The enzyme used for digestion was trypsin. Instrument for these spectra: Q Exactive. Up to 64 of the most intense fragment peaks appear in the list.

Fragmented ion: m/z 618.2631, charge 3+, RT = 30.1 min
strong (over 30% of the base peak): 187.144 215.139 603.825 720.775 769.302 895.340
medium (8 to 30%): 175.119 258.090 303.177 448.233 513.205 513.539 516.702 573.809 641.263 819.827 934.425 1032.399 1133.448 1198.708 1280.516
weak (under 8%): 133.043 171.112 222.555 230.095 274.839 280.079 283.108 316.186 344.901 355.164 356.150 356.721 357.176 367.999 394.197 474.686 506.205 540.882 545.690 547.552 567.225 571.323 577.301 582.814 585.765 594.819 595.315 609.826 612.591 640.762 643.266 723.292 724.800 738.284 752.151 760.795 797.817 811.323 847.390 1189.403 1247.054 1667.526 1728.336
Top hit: TLTPC[+57.0215]FTHGDC[+57.0215]DLC[+57.0215]R
Confidence in the match: 99%
Alternatives: none in contention
Modified residues: carbamidomethylation on C5, carbamidomethylation on C11 and carbamidomethylation on C14 | Elemental formula: C75H117N23O26S3 | Monoisotopic mass: 1851.7702 Da | Error: -1.5 ppm | Neutral mass: 1851.767 Da | Order taken from the database: T1-L2, G9-D10, C11-D12, L13-C14
Fragment annotation:
133.043 → imm(C(cam))
175.119 → y1
187.144 → a2
215.139 → b2
230.095 → int PC[+57.0215]-28
258.090 → int PC[+57.0215]
316.186 → b3
448.233 → y3
506.205 → int TPC[+57.0215]F
513.205 → y12^3+
513.539 → y12^3+ isotope
516.702 → y8^2+
567.225 → y9^2+
612.591 → p-17^3+
640.762 → y10^2+
641.263 → y10^2+ isotope
643.266 → int PC[+57.0215]FTH
720.775 → y11^2+
723.292 → y5
760.795 → y12-17^2+
769.302 → y12^2+
819.827 → y13^2+
895.340 → y7
1032.399 → y8
1133.448 → y9
1280.516 → y10